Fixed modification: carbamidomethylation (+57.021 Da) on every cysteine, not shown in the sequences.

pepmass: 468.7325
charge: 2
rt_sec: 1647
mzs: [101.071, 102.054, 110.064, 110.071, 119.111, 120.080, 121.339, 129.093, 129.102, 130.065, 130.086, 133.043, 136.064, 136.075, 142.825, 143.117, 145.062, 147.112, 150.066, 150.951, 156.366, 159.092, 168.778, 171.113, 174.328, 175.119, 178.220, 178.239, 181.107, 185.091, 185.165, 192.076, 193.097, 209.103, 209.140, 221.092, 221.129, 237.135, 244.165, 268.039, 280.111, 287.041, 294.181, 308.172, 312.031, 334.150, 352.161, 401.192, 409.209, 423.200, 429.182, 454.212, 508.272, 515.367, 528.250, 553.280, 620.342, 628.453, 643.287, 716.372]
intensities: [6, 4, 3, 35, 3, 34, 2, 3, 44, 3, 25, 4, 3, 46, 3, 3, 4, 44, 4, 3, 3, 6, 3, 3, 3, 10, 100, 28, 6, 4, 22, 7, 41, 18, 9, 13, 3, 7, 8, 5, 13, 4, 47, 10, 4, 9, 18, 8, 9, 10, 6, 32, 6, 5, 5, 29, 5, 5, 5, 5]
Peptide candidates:
- GYAHVDFK [99%]
Elemental formula: C44H61N11O12
Precursor error: +0.4 ppm
Matched intensity: 51%
Bonds covered: 5 of 7
What each peak is: {"y2": 294.181, "imm(Y)": 136.075, "y1": 147.112, "y1-H2O": 129.102, "a2": 193.097, "imm(H)": 110.071, "imm(F)": 120.080, "y1-NH3": 130.086, "int(HVD)": 352.161, "b2": 221.092, "int(AHV)": 308.172, "int(AHVD)": 423.200, "y3": 409.209, "a4": 401.192, "y4": 508.272, "b4": 429.182, "b6": 643.287, "y6": 716.372, "b5": 528.250}

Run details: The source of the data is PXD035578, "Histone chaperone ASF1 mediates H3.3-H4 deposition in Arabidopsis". Taxonomy: Arabidopsis thaliana. Sample details: strain: Col-0; method: IP-MS, 140 min gradient, Orbitrap. Proteolytic enzyme: trypsin. Precursors were fragmented using HCD.